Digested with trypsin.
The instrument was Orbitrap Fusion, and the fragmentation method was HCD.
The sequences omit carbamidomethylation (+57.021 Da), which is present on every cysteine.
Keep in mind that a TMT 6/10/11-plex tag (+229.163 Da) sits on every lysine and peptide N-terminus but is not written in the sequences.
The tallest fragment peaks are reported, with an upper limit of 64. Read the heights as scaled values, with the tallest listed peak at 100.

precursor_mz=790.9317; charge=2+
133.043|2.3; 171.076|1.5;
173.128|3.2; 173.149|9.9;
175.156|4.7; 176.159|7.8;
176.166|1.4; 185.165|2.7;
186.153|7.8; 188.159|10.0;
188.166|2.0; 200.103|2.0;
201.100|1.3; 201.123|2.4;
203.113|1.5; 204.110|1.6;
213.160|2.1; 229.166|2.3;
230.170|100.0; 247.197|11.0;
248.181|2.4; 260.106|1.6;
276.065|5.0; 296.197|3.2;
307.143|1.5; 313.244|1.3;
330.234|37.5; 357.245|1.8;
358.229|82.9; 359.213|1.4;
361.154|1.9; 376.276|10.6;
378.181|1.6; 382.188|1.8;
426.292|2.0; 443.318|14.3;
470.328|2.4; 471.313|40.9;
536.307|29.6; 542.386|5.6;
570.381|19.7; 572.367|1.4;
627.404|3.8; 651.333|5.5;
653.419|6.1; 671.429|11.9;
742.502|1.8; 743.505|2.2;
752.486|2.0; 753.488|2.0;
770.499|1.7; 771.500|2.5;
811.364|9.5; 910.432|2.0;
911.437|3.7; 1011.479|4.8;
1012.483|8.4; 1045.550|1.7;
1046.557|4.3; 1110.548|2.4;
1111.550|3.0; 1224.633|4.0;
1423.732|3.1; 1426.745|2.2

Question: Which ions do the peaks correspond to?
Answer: 133.043 Imm-C(cam); 173.128 int(VT-CO); 185.165 int(LV-CO); 201.123 int(VT); 213.160 int(LV); 230.170 cleaved tag; 260.106 int(VC); 276.065 int(CD); 330.234 a1; 358.229 b1; 361.154 int(TVC); 376.276 y1; 443.318 a2; 471.313 b2; 536.307 y2; 542.386 a3; 570.381 b3; 651.333 y3; 653.419 b4-H2O; 671.429 b4; 742.502 a5; 752.486 b5-H2O; 770.499 b5; 811.364 y4; 910.432 y5; 1011.479 y6; 1045.550 b7; 1110.548 y7; 1111.550 y7 13C

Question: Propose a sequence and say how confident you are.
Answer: QLVTVCDCK 0.99

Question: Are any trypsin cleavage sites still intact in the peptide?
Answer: Count: 0.

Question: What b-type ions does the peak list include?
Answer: b1, b2, b3, b4, b5 and b7.

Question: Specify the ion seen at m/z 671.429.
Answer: m/z 671.429, ion b4, the first 4 residues (QLVT), charge 1+.

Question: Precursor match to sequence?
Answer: Computed m/z 790.9307, giving +1.3 ppm error.